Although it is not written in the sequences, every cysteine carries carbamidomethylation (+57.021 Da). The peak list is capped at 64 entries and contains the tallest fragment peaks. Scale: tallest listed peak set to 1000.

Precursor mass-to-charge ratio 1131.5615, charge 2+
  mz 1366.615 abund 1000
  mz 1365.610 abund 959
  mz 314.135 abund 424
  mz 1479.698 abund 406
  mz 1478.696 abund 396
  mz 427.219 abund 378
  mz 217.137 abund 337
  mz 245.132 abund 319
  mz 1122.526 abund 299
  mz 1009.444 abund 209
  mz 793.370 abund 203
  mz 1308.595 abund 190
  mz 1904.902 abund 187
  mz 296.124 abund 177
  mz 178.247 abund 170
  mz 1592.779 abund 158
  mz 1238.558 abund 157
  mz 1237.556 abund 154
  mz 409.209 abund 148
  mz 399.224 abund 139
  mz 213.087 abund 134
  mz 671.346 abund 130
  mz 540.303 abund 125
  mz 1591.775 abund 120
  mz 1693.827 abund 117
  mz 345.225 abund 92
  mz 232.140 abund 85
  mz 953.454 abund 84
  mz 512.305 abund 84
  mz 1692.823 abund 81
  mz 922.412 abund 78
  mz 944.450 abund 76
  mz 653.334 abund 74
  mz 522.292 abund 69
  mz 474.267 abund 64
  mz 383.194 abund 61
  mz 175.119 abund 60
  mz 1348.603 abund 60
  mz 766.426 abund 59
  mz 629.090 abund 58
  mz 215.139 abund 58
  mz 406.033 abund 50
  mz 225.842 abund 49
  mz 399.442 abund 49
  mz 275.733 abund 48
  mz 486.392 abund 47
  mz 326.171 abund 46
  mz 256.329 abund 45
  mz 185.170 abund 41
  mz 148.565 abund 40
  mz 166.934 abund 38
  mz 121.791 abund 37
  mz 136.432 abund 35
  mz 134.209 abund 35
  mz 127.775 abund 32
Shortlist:
- MLLPDTLIGADISEGMMEIGR: very strong
Theoretical neutral mass: 2261.1106 Da | Error: -0.9 ppm | Backbone bonds with an ion: 16 of 20 | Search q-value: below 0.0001 | Neutral mass: 2261.108 Da
Fragment annotation:
1366.615,y13 M+1
1365.610,y13
314.135,PDT internal
1479.698,y14 M+1
1478.696,y14
427.219,LPDT internal
217.137,a2
245.132,b2
1122.526,y10
1009.444,y9
793.370,y7
1308.595,y12
1904.902,y18
296.124,PDT-H2O internal
1592.779,y15 M+1
1238.558,y11 M+1
1237.556,y11
213.087,PD internal
671.346,b6
540.303,PDTLI internal
1591.775,y15
1693.827,y16 M+1
345.225,y3
232.140,y2
1692.823,y16
922.412,y8
944.450,y18-NH3^2
653.334,b6-H2O
474.267,y4
175.119,y1
215.139,TL internal
326.171,LPD internal

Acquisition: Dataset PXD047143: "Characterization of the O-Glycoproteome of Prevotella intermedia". Sample origin: Prevotella intermedia ATCC 25611 = DSM 20706. Recorded for this sample: strain: ATCC 25611. Proteolytic enzyme: trypsin. Mass spectrometer used: Orbitrap Fusion Lumos.